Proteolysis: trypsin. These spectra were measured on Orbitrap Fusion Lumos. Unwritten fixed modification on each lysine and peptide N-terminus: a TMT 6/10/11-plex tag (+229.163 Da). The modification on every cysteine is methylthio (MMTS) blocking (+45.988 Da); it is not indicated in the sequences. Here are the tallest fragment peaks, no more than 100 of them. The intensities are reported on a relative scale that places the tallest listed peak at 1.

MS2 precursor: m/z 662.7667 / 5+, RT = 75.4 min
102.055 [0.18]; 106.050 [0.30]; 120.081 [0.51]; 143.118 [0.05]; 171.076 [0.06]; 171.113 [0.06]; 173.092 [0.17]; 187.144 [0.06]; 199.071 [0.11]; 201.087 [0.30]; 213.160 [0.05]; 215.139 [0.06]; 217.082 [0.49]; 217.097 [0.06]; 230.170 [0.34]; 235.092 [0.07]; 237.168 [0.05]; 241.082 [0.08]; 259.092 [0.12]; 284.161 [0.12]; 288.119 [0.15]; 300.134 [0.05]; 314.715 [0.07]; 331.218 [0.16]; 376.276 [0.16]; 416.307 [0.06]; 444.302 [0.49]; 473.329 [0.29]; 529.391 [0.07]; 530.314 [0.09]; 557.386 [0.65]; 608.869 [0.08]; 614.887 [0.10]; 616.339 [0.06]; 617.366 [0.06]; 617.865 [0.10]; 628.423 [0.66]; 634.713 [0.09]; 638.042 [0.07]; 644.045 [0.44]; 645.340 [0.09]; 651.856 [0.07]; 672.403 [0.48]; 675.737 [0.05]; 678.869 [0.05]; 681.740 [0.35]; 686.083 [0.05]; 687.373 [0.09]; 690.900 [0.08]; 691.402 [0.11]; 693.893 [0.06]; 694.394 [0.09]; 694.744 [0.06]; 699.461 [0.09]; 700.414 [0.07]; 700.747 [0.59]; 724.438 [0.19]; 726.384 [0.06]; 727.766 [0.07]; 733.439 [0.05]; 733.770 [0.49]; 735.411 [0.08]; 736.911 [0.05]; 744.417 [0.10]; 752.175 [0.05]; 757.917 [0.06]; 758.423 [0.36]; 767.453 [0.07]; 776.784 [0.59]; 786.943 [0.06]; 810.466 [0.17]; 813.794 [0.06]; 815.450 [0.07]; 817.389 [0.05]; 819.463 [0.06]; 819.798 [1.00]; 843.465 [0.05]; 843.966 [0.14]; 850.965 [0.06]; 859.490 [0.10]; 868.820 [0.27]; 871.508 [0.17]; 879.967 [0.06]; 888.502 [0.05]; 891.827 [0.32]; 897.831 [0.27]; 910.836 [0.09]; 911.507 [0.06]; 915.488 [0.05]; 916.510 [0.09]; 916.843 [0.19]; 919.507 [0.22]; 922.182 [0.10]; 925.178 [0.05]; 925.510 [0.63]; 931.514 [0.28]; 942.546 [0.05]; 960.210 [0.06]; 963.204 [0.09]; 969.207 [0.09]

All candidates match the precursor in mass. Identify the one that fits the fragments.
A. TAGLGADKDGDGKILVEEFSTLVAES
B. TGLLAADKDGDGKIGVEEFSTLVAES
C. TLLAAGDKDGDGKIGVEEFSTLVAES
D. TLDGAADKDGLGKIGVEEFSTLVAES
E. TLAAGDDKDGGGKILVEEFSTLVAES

Final answer: C, TLLAAGDKDGDGKIGVEEFSTLVAES.

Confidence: almost certain
What each peak is:
immonium E	102.055
y1	106.050
immonium F	120.081
int IG-CO	143.118
int IG	171.113
int AE-CO	173.092
int TL-CO	187.144
int AE	201.087
int LV	213.160
int TL	215.139
y2-H2O	217.082
intact tag	230.170
y2	235.092
int EE-H2O	241.082
int EE	259.092
y3-H2O	288.119
b1	331.218
a2	416.307
b2	444.302
a3	529.391
int GDK	530.314
b3	557.386
b8^2+	614.887
b4	628.423
b13^3+	644.045
int GDKD	645.340
b9^2+	672.403
b14^3+	681.740
b5	699.461
b15^3+	700.747
b16^3+	733.770
b11^2+	758.423
b17^3+	776.784
b12^2+	786.943
b18^3+	819.798
b19^3+	868.820
b7	871.508
b20^3+	897.831
b21^3+	931.514
b22^3+	969.207